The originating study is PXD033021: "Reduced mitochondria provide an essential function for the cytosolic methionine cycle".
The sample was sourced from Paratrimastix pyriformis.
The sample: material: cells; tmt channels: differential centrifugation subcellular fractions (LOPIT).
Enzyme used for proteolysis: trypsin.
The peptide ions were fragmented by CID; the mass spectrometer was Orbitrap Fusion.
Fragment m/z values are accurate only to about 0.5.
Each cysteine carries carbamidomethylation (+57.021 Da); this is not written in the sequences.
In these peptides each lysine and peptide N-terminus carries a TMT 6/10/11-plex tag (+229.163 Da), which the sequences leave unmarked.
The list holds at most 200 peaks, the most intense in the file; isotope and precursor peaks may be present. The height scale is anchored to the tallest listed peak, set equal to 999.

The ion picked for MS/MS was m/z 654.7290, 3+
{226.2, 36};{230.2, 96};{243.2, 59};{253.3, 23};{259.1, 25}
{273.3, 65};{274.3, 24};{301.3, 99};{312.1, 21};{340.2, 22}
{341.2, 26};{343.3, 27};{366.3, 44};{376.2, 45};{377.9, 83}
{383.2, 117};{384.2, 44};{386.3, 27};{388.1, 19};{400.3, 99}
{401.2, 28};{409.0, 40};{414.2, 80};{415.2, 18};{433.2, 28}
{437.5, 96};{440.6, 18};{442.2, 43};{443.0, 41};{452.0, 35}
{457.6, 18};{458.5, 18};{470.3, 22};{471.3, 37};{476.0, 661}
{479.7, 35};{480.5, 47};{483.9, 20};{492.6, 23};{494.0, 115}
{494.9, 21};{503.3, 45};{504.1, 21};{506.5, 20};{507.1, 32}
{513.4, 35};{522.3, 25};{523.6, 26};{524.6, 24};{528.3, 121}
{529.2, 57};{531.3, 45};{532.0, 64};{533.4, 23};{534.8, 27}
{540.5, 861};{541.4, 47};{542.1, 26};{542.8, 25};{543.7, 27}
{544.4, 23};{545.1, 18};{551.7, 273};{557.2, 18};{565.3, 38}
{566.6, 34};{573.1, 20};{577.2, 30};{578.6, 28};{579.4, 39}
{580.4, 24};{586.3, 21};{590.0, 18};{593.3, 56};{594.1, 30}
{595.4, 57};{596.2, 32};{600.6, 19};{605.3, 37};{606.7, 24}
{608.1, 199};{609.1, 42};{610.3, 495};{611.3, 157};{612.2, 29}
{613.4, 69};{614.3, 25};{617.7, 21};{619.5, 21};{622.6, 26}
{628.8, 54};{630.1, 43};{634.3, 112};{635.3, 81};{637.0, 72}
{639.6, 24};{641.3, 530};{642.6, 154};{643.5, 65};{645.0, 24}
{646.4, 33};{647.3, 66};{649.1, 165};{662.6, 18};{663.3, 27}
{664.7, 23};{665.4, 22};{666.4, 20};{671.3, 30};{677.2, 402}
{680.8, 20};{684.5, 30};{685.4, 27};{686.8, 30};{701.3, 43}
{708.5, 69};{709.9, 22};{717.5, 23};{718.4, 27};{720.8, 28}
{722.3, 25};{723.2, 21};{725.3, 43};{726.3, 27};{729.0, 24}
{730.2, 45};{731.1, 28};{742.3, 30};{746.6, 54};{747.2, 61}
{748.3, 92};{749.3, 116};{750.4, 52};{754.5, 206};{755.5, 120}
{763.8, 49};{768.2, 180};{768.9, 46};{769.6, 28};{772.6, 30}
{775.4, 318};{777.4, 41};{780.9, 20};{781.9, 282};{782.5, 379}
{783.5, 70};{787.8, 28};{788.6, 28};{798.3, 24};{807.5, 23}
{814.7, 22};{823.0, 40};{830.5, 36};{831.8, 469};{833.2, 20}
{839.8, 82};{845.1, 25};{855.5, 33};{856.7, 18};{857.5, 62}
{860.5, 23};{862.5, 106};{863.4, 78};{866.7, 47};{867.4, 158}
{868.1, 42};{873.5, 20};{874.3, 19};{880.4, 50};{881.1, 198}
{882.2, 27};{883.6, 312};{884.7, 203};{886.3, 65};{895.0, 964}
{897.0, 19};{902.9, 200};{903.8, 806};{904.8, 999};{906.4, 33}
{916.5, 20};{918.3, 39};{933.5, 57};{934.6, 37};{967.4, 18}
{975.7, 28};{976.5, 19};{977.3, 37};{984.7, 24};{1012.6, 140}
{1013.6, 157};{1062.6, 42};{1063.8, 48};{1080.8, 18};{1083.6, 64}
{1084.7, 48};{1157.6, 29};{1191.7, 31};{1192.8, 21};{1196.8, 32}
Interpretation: ALGGILEEALRPLPQR
Chance of being right: 99%
Not ruled out: none close
Elemental formula: C85[13C]4H153N24[15N]O24
Calculated mass: 1961.1625 Da
Explained intensity: 42%
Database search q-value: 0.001
From protein: Uncharacterized protein (PAPYR_871, A0ABQ8UUQ2)
Neutral mass: 1961.165 Da
Residues the ladder does not order: L10-R11, P14-Q15
Assignments:
895.0	b15²⁺
540.5	y9²⁺
476.0	y8²⁺
641.3	b5
610.3	y5
831.8	y15²⁺
677.2	b11²⁺
775.4	y14²⁺
883.6	b7
781.9	b13²⁺
754.5	b6
884.7	b7 M+1
611.3	y5 M+1
1012.6	b8
528.3	b4
755.5	b6 M+1
383.2	y3-NH3
862.5	y7-NH3
400.3	y3
301.3	b1
377.9	b6²⁺
414.2	b2
1083.6	b9
529.2	b4 M+1
1084.7	b9 M+1
471.3	b3
513.4	y4
401.2	y3 M+1
415.2	b2 M+1